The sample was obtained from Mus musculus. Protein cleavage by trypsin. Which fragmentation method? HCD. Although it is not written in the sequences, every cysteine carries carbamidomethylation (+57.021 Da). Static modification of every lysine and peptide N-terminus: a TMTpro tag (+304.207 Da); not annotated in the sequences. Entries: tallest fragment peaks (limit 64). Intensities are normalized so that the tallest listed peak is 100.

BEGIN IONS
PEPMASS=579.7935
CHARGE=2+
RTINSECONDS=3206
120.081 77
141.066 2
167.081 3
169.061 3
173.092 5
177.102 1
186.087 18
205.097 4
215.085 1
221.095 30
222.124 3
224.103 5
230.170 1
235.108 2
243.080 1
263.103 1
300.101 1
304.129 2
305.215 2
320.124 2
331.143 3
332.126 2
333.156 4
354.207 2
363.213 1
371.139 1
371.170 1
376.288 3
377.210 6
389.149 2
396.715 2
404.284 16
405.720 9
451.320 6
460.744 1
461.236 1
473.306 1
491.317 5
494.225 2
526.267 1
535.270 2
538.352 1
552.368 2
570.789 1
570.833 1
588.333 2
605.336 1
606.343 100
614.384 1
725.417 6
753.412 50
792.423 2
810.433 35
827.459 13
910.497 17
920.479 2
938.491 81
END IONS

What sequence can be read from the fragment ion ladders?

The precursor m/z of 579.7935 at charge 2+ translates to a neutral mass of 1157.572 Da.

b series, N-terminal residue first, counted from a proton (1.007):
b1 404.284: +403.277 = V with the terminal +304.21
b2 491.317: +87.033 = S
b3 606.343: +115.026 = D
b4 753.412: +147.069 = F
b5 810.433: +57.021 = G
b6 938.491: +128.058 = Q
Subtracting water and the last b ion from MH+: 202.08 = a gap that fits A + M, or D + S, or T + T (order open)

The steps fix VSDFGQ[202.08 Da], where a mass stands for residues that they leave open.

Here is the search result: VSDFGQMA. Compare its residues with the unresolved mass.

202.08: MA, 202.078 by calculation
The peptide's calculated mass is 1157.571 Da.

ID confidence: confident
Assignments: immonium F at 120.081 | internal-FG-CO at 177.102 | internal-GQ at 186.087 | internal-FG at 205.097 | y2 at 221.095 | internal-DF-CO at 235.108 | internal-DF at 263.103 | intact tag at 305.215 | internal-DFG at 320.124 | y3-H2O at 331.143 | y3-NH3 at 332.126 | internal-FGQ at 333.156 | a1 at 376.288 | y4-NH3 at 389.149 | b1 at 404.284 | b2-H2O at 473.306 | b2 at 491.317 | parent-H2O²⁺ at 570.789 | b3-H2O at 588.333 | b3 at 606.343 | a4 at 725.417 | b4 at 753.412 | b5-H2O at 792.423 | b5 at 810.433 | a6 at 910.497 | b6-H2O at 920.479 | b6 at 938.491